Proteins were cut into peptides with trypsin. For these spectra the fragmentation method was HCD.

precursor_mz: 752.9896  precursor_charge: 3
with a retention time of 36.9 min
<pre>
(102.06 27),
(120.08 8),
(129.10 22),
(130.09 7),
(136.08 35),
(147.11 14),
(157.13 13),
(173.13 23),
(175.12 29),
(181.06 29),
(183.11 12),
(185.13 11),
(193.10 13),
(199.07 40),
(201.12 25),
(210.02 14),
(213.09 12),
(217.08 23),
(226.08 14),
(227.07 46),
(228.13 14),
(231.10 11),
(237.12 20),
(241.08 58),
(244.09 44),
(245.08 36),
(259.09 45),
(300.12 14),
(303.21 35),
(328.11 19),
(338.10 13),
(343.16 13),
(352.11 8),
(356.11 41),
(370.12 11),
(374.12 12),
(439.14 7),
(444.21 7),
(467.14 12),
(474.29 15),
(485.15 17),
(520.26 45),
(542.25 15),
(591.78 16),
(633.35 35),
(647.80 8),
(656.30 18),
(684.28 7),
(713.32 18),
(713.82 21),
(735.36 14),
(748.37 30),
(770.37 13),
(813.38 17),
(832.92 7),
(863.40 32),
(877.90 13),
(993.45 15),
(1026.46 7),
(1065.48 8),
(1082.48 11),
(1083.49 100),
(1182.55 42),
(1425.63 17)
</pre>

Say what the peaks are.
1083.49 y(10) | 241.08 int EE-H2O | 227.07 b(2)-H2O | 259.09 int EE | 520.26 y(5) | 244.09 int NE | 1182.55 y(11) | 356.11 b(3)-H2O | 245.08 b(2) | 303.21 y(2) | 633.35 y(6) | 136.08 imm(Y) | 863.40 y(8) | 748.37 y(7) | 102.06 a(1) | 201.12 int SL | 217.08 a(2) | 173.13 int SL-CO | 129.10 y(1)-H2O | 713.82 y(13)(2+)+i | 656.30 y(12)(2+) | 713.32 y(13)(2+) | 813.38 y(15)(2+) | 1425.63 y(13) | 485.15 b(4)-H2O | 591.78 y(11)(2+) | 542.25 y(10)(2+) | 226.08 int NE-H2O | 228.13 int LN | 147.11 y(1) | 877.90 y(16)(2+) | 343.16 int NEV | 183.11 int SL-H2O | 374.12 b(3) | 231.10 int EE-CO | 1065.48 y(10)-H2O | 130.09 y(1)-NH3 | 444.21 int ESLN | 1026.46 y(9)

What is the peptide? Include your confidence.
* EDEEESLNEVGYDDIGGCRK	99%

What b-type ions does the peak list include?
b2 and b3.

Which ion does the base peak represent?
m/z 1083.49 is labelled y(10), which refers to the last 10 residues (GYDDIGGCRK), charge 1+.

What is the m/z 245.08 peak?
At m/z 245.08 the ion is b(2), which denotes the first 2 residues (ED), charge 1+.

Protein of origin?
Transitional endoplasmic reticulum ATPase (VCP, P55072, Homo sapiens), residues 192 to 211.